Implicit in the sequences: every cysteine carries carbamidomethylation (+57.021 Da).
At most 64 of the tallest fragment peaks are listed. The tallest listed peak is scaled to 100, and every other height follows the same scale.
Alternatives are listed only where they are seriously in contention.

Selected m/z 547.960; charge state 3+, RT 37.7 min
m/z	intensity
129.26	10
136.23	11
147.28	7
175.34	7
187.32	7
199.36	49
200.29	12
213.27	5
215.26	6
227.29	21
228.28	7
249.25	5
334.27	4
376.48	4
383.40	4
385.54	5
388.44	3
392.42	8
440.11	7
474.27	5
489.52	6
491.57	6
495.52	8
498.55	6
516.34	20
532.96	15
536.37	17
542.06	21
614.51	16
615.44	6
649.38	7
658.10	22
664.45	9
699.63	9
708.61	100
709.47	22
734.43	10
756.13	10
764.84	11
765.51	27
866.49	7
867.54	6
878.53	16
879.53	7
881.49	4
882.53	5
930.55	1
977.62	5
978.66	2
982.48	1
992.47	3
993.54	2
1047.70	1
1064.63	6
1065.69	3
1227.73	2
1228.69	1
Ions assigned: 147.28 (y1 +K), 664.45 (y5), 765.51 (y6 +T), 878.53 (y7 +L), 977.62 (y8 +V), 489.52 (y8++), 1064.63 (y9 +S), 532.96 (y9++), 1227.73 (y10 +Y), 614.51 (y10++), 658.10 (y11++ +S), 708.61 (y12++ +T), 764.84 (y13++ +L), 227.29 (b2 +LL), 129.26 (y1-H2O), 699.63 (y12-H2O++), 756.13 (y13-H2O++), 199.36 (a2), 542.06 (p-H2O+++), 136.23 (immonium Y), 879.53 (y7 isotope), 1065.69 (y9 isotope), 1228.69 (y10 isotope)
Assignment: LLTSYSVLTCSNRK [secure, 99%]
Mods: only the fixed ones; Chemical formula: C70H120N20O23S; Intensity explained: 63%; Bonds covered: 10 of 13; Observed mass: 1640.858 Da; Order taken from the database: C10-R13

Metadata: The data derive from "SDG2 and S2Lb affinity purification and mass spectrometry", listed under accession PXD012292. Sample origin: Arabidopsis thaliana. Digested with trypsin. Run on Orbitrap Fusion. Expect fragment mass errors of up to 0.5 m/z.